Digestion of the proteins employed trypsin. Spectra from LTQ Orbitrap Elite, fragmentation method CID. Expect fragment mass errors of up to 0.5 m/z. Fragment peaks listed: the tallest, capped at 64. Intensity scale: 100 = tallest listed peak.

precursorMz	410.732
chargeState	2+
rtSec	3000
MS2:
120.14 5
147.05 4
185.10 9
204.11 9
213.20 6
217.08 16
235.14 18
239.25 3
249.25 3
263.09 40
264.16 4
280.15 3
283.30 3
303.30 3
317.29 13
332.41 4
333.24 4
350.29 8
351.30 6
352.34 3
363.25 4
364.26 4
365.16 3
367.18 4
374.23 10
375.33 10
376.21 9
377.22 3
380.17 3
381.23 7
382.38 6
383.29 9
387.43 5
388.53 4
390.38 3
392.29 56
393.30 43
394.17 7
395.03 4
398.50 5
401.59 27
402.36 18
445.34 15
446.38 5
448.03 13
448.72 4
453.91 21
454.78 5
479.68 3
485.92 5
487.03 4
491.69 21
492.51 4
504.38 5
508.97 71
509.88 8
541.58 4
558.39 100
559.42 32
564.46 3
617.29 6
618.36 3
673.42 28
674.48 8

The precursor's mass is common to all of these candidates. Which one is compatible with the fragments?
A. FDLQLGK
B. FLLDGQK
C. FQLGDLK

The peptide is FDLQLGK (A). Matching the b and y ions to the spectrum gives 11 for A, 5 for B and 6 for C.

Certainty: confident, 99%
Fragment matches:
y1 147.05
y2 204.11
a2 235.14
b2 263.09
y3 317.29
b3 376.21
b3 13C 377.22
parent-H2O(2+) 401.59
y4 445.34
y4 13C 446.38
b4 504.38
y5 558.39
y5 13C 559.42
b5 617.29
b5 13C 618.36
y6 673.42